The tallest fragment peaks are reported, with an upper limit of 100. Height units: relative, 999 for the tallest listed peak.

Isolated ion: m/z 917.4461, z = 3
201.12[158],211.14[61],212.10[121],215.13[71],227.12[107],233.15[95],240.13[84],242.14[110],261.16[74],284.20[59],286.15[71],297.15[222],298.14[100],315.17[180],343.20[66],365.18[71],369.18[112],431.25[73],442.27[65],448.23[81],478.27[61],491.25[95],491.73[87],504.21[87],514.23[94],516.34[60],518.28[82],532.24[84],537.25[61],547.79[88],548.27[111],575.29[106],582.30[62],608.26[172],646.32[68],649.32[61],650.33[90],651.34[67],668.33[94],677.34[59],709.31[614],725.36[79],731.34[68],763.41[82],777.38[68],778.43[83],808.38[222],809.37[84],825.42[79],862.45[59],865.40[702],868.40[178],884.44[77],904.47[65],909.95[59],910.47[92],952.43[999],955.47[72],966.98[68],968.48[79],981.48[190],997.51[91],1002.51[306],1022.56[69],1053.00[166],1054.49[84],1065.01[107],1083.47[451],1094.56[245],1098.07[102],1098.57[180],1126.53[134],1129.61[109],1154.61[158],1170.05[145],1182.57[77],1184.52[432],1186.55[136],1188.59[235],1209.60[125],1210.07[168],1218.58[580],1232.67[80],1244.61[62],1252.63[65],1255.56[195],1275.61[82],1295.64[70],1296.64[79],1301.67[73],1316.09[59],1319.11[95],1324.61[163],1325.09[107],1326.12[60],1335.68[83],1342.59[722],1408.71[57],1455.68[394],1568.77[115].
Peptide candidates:
  LSNPSFGDLNHLISATMSGVTC[Carbamidomethyl]C[Carbamidomethyl]LR	90%
Intensity explained: 54%
Bonds covered: 19 of 24
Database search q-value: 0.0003
Observed mass: 2749.316 Da
Stretches of unproven order: G7-D8, L9-H11, C23-R25
Assignments: 201.12 [b2+] | 297.15 [b3-H2O+] | 298.14 [b3-NH3+] | 315.17 [b3+] | 448.23 [y3+] | 478.27 [int(LNHL)] | 504.21 [int(PSFGD)] | 608.26 [y4+] | 646.32 [b6+] | 709.31 [y5+] | 808.38 [y6+] | 825.42 [b16-H2O++] | 865.40 [y7+] | 952.43 [y8+] | 966.98 [y17++] | 1053.00 [y19++] | 1083.47 [y9+] | 1126.53 [y20++] | 1170.05 [y21++] | 1182.57 [b11+] | 1184.52 [y10+] | 1210.07 [y22-NH3++] | 1218.58 [y22++] | 1255.56 [y11+] | 1275.61 [y23++] | 1295.64 [b12+] | 1296.64 [b12+ M+1] | 1319.11 [y24++] | 1342.59 [y12+] | 1408.71 [b13+] | 1455.68 [y13+] | 1568.77 [y14+]

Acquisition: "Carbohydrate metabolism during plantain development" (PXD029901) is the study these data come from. Sampled organism(s): Musa AAB Group. Experimental condition: material: fruit pulp; extract: phenol extraction, ammonium acetate precipitation, tryptic digest. Cleaved with trypsin. Instrument = Q Exactive.